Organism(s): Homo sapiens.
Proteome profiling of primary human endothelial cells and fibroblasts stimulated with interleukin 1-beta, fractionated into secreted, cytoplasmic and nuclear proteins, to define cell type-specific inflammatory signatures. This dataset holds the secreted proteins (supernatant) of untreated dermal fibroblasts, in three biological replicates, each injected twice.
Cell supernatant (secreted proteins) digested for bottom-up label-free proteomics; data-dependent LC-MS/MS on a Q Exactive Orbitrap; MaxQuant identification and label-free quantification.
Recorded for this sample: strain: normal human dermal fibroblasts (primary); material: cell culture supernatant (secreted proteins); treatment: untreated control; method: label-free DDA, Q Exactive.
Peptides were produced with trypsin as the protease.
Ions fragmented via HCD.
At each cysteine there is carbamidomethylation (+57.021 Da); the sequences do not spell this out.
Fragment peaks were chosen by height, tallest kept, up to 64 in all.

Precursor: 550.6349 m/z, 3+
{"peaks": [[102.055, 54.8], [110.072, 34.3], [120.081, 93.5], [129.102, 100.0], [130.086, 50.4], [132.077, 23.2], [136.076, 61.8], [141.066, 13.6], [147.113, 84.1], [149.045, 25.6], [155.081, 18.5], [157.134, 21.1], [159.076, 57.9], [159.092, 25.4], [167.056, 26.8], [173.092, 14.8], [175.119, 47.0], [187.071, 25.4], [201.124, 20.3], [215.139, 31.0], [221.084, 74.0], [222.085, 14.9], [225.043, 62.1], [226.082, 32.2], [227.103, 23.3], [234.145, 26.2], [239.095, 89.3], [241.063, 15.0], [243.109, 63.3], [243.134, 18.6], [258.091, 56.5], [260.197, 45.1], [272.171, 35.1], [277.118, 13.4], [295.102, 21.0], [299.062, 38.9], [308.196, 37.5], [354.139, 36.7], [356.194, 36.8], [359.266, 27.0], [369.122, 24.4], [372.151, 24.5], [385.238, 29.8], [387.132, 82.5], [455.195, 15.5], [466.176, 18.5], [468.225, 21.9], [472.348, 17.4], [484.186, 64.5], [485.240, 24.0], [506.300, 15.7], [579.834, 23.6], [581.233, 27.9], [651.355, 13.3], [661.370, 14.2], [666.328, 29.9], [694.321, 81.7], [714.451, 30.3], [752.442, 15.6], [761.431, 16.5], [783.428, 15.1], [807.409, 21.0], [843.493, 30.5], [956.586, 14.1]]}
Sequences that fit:
  CPEPPLLENQLVLK | high, 99%
PTMs: only the fixed ones
Precursor error: -1.8 ppm
Bond coverage: 11 of 13
Source protein: Sushi, von Willebrand factor type A, EGF and pentraxin domain-containing protein 1 (SVEP1, Q4LDE5)
Location: 2323-2336
Neutral mass: 1648.883 Da
Order taken from the database: C1-P2, N9-Q10
Assignments:
imm(E)	102.055
y1-18	129.102
y1-17	130.086
y1	147.113
b2	258.091
y2	260.197
int PPL	308.196
int ENQ-18	354.139
int NQL	356.194
y3	359.266
b3-18	369.122
int ENQ	372.151
b3	387.132
b4-18	466.176
y4	472.348
b4	484.186
b5	581.233
a6	666.328
b6	694.321
y6	714.451
b7	807.409
y7	843.493
y8	956.586